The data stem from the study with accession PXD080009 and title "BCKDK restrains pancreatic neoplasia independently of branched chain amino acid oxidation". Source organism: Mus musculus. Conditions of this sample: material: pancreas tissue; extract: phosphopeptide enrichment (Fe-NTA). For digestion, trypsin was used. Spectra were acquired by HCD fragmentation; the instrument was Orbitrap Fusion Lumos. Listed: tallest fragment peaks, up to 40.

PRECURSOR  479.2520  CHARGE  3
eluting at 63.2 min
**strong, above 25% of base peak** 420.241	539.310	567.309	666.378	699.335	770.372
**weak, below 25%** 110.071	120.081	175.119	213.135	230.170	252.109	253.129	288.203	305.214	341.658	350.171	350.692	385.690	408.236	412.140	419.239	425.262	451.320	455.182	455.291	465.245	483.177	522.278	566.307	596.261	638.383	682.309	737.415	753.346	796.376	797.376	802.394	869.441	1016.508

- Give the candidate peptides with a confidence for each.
  [TMTpro]-DFVAC[Carbamidomethyl]NHLR
Posterior probability: 0.99

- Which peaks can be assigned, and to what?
  110.071 is immonium H, 120.081 is immonium F, 175.119 is y1+, 213.135 is y3++, 252.109 is int. NH, 288.203 is y2+, 305.214 is intact tag, 341.658 is y5-NH3++, 350.171 is y5++, 385.690 is y6++, 408.236 is y3-NH3+, 412.140 is int. C[Carbamidomethyl]NH, 420.241 is b1+, 425.262 is y3+, 483.177 is int. AC[Carbamidomethyl]NH, 522.278 is y4-NH3+, 539.310 is y4+, 567.309 is b2+, 638.383 is a3+, 666.378 is b3+, 682.309 is y5-NH3+, 699.335 is y5+, 737.415 is b4+, 753.346 is y6-NH3+, 770.372 is y6+, 869.441 is y7+, 1016.508 is y8+